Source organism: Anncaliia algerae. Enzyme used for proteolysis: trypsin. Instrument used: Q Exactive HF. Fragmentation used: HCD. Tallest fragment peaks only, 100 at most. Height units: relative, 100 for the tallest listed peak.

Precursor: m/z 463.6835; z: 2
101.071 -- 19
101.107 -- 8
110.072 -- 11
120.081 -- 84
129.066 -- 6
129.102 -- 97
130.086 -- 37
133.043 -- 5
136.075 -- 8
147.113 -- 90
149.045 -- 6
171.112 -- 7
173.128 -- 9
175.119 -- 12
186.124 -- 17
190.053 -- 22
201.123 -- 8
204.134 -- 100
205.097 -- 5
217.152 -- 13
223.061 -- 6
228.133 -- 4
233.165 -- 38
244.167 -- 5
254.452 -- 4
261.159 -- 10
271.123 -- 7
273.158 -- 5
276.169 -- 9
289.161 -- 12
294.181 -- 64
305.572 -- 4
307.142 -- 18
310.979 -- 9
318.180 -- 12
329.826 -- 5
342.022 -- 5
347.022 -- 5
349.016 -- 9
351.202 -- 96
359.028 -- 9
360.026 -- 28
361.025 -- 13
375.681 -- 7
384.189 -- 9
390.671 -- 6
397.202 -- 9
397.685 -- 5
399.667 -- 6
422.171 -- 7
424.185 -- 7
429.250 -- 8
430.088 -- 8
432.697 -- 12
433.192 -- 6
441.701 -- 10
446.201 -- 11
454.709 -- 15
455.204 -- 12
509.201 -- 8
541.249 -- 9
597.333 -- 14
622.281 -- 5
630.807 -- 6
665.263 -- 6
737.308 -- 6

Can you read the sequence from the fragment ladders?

The precursor m/z of 463.6835 at charge 2+ translates to a neutral mass of 925.352 Da.

y series, reading in from the C-terminus, initial value water plus a proton (19.018):
y1 147.113: +128.095 = K
y2 307.142: +160.029 = C(+57.02)
y3 422.171: +115.029 = D
y4 509.201: +87.030 = S
y5 622.281: +113.080 = L/I
y6 737.308: +115.027 = D
Whole peptide (MH+) minus the last y ion: 189.05 = M(+15.99) with the terminal +42.01

(ac)-M(ox)DISDC(cam)K, calculated mass 925.352 Da, is the peptide that was matched. These steps cannot tell L from I.

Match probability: 99%
Interpreted peaks: {"101.11": "Imm-K", "129.10": "y1-H2O", "130.09": "y1-NH3", "133.04": "Imm-C(cam)", "147.11": "y1", "190.05": "b1", "307.14": "y2", "422.17": "y3", "509.20": "y4", "622.28": "y5", "737.31": "y6"}